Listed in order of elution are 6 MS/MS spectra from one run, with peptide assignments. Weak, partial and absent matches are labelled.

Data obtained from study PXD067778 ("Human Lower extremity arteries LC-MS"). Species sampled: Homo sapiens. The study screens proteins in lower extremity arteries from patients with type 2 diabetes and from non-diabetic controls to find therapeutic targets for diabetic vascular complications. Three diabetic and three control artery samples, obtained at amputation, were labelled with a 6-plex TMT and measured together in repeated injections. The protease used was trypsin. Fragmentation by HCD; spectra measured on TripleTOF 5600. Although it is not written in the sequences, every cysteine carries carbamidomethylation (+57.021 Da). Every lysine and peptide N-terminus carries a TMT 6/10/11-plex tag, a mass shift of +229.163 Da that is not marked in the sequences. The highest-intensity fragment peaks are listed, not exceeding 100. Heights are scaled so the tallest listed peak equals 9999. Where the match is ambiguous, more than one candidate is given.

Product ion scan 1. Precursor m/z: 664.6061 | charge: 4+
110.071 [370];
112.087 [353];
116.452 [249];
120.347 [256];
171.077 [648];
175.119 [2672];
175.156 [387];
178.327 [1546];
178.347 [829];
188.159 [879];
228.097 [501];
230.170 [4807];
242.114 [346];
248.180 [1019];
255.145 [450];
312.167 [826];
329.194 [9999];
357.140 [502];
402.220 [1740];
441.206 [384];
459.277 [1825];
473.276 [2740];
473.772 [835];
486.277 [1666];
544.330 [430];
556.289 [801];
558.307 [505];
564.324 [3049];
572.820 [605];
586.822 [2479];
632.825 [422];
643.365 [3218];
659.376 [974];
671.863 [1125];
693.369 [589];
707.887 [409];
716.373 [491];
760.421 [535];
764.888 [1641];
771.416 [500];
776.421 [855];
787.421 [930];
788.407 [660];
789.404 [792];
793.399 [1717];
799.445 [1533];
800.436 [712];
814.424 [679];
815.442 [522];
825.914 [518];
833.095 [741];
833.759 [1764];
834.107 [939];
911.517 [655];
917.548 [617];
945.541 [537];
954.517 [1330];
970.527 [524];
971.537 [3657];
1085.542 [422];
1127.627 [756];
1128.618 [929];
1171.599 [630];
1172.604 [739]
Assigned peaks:
175.119,y1
329.194,y3
971.537,y7
486.277,y7²⁺
1127.627,y9
564.324,y9²⁺
402.220,b2
945.541,b5
473.276,b5²⁺
558.307,b7²⁺
586.822,b8²⁺
671.863,b10²⁺
764.888,b12²⁺
793.399,b13²⁺
776.421,b18³⁺
255.145,y2-NH3
312.167,y3-NH3
954.517,y7-NH3
917.548,a5
171.077,int P(+15.99)G
228.097,int P(+15.99)GG
242.114,int P(+15.99)GA
357.140,int GEP(+15.99)G
544.330,int KGE
643.365,int P(+15.99)GKD
112.087,R-NH3 immonium
230.170,intact tag
Top candidate: GDKGEP(+15.99)GGP(+15.99)GADGVP(+15.99)GKDGPR (prob. 75%); else another sequence or form (prob. 25%)
Precursor neutral mass: 2654.395 Da

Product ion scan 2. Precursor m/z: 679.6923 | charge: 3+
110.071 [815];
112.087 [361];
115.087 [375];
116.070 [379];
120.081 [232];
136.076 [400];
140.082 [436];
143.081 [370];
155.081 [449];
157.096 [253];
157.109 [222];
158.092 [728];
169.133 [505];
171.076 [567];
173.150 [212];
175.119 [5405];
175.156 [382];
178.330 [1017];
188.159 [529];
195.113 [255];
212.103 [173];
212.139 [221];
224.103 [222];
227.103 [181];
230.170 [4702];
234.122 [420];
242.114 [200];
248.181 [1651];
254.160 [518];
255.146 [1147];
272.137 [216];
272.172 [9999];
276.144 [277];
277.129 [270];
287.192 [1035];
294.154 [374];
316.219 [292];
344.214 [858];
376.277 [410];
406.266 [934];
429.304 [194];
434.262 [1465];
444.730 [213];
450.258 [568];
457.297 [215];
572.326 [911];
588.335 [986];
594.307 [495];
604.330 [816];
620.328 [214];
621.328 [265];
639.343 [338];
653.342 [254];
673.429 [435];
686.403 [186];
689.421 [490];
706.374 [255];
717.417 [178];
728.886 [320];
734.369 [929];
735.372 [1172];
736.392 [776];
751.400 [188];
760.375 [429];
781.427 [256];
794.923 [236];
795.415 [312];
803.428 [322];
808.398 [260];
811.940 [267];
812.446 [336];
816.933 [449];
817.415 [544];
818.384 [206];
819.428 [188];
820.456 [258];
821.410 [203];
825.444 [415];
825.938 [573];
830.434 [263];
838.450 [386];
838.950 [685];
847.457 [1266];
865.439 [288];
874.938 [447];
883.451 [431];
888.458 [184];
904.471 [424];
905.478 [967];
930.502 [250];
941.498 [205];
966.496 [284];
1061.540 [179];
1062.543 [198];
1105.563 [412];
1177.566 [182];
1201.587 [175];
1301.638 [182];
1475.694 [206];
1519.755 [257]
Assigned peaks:
175.119,y1
272.172,y2
344.214,b1
457.297,b2
572.326,b3
825.938,b12²⁺
883.451,b13²⁺
157.109,y1-H2O
158.092,y1-NH3
254.160,y2-H2O
255.146,y2-NH3
812.446,b5-NH3
653.342,b9-NH3²⁺
816.933,b12-H2O²⁺
817.415,b12-NH3²⁺
874.938,b13-NH3²⁺
316.219,a1
429.304,a2
112.087,R-NH3 immonium
230.170,intact tag
Top candidate: NIDRTELQTITNDPR + a sodium ion in place of a proton (+21.982 Da) (site open) (prob. 35%); else another sequence or form (prob. 65%)
Precursor neutral mass: 2036.055 Da

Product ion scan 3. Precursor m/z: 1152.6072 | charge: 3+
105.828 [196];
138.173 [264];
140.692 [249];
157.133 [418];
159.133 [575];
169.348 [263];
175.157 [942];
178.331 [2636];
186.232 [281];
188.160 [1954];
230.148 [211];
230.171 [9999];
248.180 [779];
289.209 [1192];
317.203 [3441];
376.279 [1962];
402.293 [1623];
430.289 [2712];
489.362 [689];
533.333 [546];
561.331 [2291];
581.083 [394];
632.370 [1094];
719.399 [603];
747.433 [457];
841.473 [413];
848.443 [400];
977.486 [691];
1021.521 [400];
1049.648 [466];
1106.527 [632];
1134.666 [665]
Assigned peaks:
376.279,y1
489.362,y2
317.203,b1
430.289,b2
561.331,b3
632.370,b4
719.399,b5
848.443,b6
977.486,b7
1106.527,b8
289.209,a1
402.293,a2
533.333,a3
230.171,intact tag
Top candidate: SLMASEEEYSTKEDKYEEEIK picked at isotope +1 (prob. 99%)
Mods: only the fixed ones | Calculated monoisotopic mass: 3453.7884 Da | Matched intensity: 71% | Backbone bonds with an ion: 10 of 20 | Precursor neutral mass: 3454.800 Da (M+1 peak) | Residues the ladder does not order: Y9-E19

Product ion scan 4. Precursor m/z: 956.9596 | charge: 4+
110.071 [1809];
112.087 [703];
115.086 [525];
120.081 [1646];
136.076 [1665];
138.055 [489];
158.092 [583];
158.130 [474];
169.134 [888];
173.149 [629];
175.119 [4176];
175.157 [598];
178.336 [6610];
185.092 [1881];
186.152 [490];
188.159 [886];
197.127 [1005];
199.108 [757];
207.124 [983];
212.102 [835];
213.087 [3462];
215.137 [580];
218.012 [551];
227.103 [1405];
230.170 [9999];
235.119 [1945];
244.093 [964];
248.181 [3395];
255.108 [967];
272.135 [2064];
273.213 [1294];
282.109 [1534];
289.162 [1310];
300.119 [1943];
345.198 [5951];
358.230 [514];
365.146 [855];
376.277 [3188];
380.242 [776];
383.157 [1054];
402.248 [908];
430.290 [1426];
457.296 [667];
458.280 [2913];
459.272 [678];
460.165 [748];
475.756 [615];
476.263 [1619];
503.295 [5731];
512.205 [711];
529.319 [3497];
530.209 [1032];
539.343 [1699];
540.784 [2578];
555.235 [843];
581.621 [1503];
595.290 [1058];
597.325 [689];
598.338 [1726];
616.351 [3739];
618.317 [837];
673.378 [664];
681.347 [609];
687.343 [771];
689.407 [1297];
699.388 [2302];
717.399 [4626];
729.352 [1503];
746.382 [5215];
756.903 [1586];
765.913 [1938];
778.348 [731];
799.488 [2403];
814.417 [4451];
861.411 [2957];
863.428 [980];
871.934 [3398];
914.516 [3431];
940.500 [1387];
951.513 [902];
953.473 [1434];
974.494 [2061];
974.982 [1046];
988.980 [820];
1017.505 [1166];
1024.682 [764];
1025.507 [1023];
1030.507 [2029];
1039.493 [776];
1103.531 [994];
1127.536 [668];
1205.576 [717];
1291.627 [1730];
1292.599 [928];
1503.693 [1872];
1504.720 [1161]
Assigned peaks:
175.119,y1
289.162,y2
402.248,y3
503.295,y4
618.317,y5
746.382,y6
861.411,y7
974.494,y8
1103.531,y9
1291.627,y11
1503.693,y13
345.198,b1
458.280,b2
529.319,b3
616.351,b4
717.399,b5
951.513,b7
476.263,b7²⁺
540.784,b8²⁺
597.325,b9²⁺
756.903,b11²⁺
814.417,b12²⁺
871.934,b13²⁺
581.621,b13³⁺
953.473,b14²⁺
988.980,b15²⁺
1039.493,b16²⁺
158.092,y1-NH3
272.135,y2-NH3
729.352,y6-NH3
598.338,b4-H2O
699.388,b5-H2O
863.428,b13-NH3²⁺
1030.507,b16-H2O²⁺
430.290,a2
689.407,a5
185.092,int PD-CO
197.127,int TI-H2O
199.108,int TP
207.124,int PH-CO
213.087,int PD
215.137,int TI
235.119,int PH
244.093,int DQ
282.109,int PDS-H2O
300.119,int PDS
460.165,int DQDT
530.209,int PDSTE
110.071,H immonium
112.087,R-NH3 immonium
136.076,Y immonium
230.170,intact tag
Top candidate: DIASTPHELYRN(+0.98)DYATMLPDSTEIDQDTINR (prob. 95%)
Mods: deamidation on N12 | Calculated monoisotopic mass: 3823.8050 Da | Mass error: +1.1 ppm | Matched intensity: 68% | Backbone bonds with an ion: 25 of 30 | Source protein: Collagen alpha-2(VI) chain (COL6A2, P12110) | Location: 203-233 | Precursor neutral mass: 3823.809 Da | Residues the ladder does not order: P6-H7, Y10-R11, M17-L18, P19-D20, S21-T22

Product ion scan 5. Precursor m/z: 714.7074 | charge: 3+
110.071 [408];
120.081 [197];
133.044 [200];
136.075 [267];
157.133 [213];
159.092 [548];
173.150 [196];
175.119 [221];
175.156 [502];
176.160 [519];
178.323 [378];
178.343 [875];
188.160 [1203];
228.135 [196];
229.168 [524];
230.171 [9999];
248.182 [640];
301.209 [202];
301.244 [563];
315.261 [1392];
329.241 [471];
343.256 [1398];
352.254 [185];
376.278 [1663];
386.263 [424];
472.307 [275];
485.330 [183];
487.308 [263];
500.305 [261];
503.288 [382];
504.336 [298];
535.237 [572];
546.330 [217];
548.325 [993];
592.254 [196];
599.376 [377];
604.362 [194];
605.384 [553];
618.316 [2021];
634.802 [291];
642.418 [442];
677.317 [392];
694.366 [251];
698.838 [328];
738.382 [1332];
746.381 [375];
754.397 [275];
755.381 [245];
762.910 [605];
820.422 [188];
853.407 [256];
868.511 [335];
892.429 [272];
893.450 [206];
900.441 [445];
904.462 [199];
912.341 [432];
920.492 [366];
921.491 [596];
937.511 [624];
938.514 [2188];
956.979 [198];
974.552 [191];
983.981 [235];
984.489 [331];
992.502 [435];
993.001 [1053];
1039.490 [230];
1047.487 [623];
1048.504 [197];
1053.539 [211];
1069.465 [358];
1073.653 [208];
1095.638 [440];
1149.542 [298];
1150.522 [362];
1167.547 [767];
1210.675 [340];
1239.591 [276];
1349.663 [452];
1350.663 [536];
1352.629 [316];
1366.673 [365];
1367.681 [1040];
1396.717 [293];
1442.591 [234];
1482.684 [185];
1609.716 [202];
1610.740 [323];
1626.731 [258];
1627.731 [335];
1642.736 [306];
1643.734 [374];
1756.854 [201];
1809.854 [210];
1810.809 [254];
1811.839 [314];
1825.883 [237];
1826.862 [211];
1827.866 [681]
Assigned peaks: none made
Top candidate: no peptide assigned
Precursor neutral mass: 2141.100 Da

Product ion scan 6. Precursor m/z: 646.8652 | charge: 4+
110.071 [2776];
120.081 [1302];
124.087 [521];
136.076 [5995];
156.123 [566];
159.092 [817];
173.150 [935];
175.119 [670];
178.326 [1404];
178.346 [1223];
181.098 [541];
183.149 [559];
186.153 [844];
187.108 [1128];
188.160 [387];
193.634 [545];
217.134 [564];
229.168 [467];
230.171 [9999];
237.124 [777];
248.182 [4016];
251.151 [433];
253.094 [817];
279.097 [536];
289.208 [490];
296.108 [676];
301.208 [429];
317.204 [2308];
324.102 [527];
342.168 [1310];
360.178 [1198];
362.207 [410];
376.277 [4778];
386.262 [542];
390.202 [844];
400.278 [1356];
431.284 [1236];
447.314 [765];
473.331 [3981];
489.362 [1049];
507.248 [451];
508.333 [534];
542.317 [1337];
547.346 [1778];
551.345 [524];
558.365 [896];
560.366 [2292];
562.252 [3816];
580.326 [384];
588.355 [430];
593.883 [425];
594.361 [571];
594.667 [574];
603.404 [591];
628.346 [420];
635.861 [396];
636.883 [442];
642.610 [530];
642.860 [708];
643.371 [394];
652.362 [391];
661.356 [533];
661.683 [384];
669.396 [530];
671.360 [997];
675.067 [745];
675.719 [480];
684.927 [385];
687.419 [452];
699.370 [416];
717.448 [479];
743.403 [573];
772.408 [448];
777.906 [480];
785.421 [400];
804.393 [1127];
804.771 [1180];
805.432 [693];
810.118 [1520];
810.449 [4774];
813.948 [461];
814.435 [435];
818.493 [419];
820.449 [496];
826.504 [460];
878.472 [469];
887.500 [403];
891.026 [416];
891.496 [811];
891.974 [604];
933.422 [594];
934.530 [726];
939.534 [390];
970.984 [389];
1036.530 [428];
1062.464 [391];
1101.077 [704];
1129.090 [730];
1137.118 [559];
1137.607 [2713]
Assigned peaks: none made
Top candidate: no confident match
Precursor neutral mass: 2583.432 Da